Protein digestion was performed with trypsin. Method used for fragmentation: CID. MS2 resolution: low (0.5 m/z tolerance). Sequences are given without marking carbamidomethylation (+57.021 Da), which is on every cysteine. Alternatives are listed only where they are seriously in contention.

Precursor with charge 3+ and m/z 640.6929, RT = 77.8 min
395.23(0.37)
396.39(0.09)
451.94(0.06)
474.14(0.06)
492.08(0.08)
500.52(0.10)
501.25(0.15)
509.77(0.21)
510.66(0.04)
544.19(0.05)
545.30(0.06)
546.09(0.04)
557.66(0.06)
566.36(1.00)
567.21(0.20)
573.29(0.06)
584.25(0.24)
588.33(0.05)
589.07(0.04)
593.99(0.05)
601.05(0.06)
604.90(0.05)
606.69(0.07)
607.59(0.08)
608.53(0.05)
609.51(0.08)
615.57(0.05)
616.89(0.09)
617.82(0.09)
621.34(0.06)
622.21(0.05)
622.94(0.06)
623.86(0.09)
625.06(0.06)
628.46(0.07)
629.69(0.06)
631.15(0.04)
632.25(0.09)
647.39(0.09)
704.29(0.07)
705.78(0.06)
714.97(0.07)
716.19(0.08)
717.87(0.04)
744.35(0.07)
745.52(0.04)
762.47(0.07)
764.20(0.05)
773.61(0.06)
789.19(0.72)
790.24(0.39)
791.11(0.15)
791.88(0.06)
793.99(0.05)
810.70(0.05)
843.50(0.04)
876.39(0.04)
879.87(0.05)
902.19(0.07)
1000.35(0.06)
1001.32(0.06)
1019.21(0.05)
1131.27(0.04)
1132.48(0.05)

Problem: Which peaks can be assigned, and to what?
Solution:
492.08  y_4
789.19  y_7 +PSL
395.23  y_7^2
744.35  y_15^2
793.99  y_16^2 +V
843.50  y_17^2 +V
704.29  b_7
509.77  b_11^2
566.36  b_12^2 +I
500.52  b_11-H2O^2
790.24  y_7 M+1

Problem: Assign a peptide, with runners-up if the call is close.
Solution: YAVVSAIAATAIPSLVM(+15.99)AR
Estimated confidence: near certain
Alternative assignments: none found

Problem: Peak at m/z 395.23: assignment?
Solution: At m/z 395.23: y_7^2, corresponding to the last 7 residues (PSLVMAR), charge 2+.